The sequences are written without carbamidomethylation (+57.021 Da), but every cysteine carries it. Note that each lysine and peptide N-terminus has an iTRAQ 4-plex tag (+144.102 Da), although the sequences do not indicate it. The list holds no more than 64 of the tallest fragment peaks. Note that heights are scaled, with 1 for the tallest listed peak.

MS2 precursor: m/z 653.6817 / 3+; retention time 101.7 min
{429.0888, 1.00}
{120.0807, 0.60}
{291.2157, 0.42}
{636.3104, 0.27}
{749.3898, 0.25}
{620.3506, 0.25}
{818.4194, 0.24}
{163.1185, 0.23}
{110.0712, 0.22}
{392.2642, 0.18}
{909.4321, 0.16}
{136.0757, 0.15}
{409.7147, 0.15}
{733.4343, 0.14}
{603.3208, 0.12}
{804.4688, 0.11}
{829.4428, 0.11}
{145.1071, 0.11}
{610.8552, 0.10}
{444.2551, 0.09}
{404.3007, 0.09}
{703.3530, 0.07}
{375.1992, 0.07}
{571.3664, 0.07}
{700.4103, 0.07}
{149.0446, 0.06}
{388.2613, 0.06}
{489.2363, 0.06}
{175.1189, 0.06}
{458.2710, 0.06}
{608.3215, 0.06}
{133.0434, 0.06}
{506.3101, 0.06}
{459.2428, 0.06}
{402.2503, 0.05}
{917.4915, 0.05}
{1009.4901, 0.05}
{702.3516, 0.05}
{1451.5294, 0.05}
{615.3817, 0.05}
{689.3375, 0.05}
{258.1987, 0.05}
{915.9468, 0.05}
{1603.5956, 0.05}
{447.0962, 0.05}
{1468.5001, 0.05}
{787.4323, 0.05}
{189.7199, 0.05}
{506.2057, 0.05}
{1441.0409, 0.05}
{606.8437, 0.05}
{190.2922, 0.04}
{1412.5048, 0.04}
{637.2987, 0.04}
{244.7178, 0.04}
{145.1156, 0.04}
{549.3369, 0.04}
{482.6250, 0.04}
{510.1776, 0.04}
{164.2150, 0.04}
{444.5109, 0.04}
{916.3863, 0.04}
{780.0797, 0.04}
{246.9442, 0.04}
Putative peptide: TGEGFLCVFAINNTK
Reliability: almost certain
PTMs: only the fixed ones | Chemical formula: C82[13C]6H139N21[15N]2O25S | Precursor error: +2.9 ppm | Explained intensity: 39% | Bonds covered: 10 of 14 | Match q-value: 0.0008 | Neutral mass: 1958.023 Da | Order not shown by the fragments: T1-G4, V8-F9
Peak annotations:
ion	m/z
Imm-F	120.0807
y1	291.2157
b5	636.3104
b6	749.3898
y4	620.3506
y2	392.2642
b7	909.4321
y5	733.4343
y4-NH3	603.3208
y6	804.4688
b4	489.2363
a5	608.3215
Imm-C(cam)	133.0434
y3	506.3101
y6-NH3	787.4323

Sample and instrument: Organism: Homo sapiens. Sample details: strain: HCT116; material: cells; health: colorectal cancer; itraq mix: metastatic clone (116, 117) vs non-metastatic parent clone (114, 115). The sample was digested using trypsin. Data acquired on LTQ Orbitrap Velos.